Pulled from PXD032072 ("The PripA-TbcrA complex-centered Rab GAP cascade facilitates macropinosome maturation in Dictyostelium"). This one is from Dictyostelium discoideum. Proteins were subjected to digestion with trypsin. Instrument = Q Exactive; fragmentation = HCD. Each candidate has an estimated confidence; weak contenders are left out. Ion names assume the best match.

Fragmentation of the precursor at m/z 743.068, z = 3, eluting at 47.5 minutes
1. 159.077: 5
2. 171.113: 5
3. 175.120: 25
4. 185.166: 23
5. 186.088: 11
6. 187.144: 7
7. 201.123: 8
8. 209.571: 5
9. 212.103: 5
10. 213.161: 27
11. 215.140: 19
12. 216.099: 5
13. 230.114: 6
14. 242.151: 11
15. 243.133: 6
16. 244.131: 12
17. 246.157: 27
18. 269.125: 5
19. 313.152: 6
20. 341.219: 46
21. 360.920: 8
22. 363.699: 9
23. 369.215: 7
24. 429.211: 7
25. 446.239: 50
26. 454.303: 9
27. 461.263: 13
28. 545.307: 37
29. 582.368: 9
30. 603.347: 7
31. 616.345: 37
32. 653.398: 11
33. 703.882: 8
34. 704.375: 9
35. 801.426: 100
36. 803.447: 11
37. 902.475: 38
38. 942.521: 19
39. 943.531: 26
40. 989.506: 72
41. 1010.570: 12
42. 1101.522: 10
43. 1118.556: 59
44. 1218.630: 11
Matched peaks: 801.426 (y_8), 989.506 (y_10), 1118.556 (y_11), 446.239 (y_4), 341.219 (b_3), 902.475 (y_9), 616.345 (y_6), 545.307 (y_5), 246.157 (y_2), 213.161 (b_2), 175.120 (y_1), 185.166 (a_2), 1010.570 (b_10), 242.151 (int. QL), 653.398 (b_6), 186.088 (int. GQ), 1101.522 (y_11-NH3), 363.699 (y_7-H2O^2), 582.368 (b_5), 454.303 (b_4), 429.211 (y_4-NH3), 230.114 (int. SAA), 216.099 (int. QS), 212.103 (int. SAA-H2O), 159.077 (int. SA), 171.113 (int. AV)
Proposed sequence: LVQLQAQSAAVESTGQAVAEAR - 0.99
Modified residues: none | Calculated mass: 2226.1604 Da | Share of listed intensity explained: 78% | Cleavages seen: 15 of 21 | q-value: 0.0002 | From protein: Major vault protein beta (mvpB, P54659) | Species: Dictyostelium discoideum